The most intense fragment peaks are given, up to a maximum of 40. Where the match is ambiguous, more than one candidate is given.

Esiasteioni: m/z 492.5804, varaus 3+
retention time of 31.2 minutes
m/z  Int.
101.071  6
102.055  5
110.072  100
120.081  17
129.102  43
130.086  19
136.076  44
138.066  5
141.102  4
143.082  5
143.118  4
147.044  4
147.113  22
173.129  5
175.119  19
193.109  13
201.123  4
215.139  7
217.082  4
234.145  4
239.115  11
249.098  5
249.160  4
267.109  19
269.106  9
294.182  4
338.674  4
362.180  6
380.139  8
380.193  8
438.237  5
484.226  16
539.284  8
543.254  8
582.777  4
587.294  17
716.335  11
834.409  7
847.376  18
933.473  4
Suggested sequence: HELYVGTHTGSFK [99%]
Modified residues: none; Monoisotopic mass: 1474.7205 Da; Intensity explained: 67%; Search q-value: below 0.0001; Protein's organism: Drosophila melanogaster; Precursor neutral mass: 1474.719 Da
Peak identities: y1 (147.113) | y2 (294.182) | y4 (438.237) | y5 (539.284) | y6^2+ (338.674) | y8 (834.409) | y9 (933.473) | b2 (267.109) | b3 (380.193) | b4 (543.254) | y1-18 (129.102) | y1-17 (130.086) | b2-18 (249.098) | b3-18 (362.180) | b11-18^2+ (582.777) | a2 (239.115) | imm(E) (102.055) | imm(H) (110.072) | imm(F) (120.081) | imm(Y) (136.076)

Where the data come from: Taxonomy: Drosophila melanogaster. Proteins were subjected to digestion with trypsin. The peptide ions were fragmented by HCD; the mass spectrometer was Q Exactive.